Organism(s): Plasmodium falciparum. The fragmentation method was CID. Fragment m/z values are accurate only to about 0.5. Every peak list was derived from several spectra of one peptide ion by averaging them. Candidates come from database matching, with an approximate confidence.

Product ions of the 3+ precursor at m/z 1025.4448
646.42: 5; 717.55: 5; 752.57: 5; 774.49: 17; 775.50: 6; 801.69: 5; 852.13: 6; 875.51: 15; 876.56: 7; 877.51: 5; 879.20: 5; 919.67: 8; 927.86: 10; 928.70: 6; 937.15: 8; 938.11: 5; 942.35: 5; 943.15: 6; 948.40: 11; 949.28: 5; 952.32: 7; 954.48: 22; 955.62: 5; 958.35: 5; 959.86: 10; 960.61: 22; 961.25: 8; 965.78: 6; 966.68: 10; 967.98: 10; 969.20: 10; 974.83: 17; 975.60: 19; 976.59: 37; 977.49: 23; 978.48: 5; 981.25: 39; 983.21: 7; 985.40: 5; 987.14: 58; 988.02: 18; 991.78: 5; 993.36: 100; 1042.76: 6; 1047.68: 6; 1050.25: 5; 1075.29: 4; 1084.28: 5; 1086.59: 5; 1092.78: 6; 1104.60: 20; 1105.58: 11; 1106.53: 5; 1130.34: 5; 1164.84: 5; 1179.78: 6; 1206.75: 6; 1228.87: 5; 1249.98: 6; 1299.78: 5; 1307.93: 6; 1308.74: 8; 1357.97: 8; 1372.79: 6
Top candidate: EAS(ph)TTEGATKGASTTAGS(ph)TTGATTGANAVQSK
Assignment confidence: 10%
Other possibilities: EAST(ph)TEGATKGASTTAGS(ph)TTGATTGANAVQSK, 5%; EASTT(ph)EGATKGASTTAGS(ph)TTGATTGANAVQSK, 5%; EAS(ph)TTEGATKGASTTAGST(ph)TGATTGANAVQSK, 5%
Interpreted peaks, taking the likeliest candidate: 646.42 -> y6, 774.49 -> y8, 775.50 -> y8 isotope, 852.13 -> y18 2+, 875.51 -> y9, 876.56 -> y9 isotope, 976.59 -> y10, 977.49 -> y10 isotope, 981.25 -> y21 2+, 1047.68 -> y11, 1104.60 -> y12, 1105.58 -> y12 isotope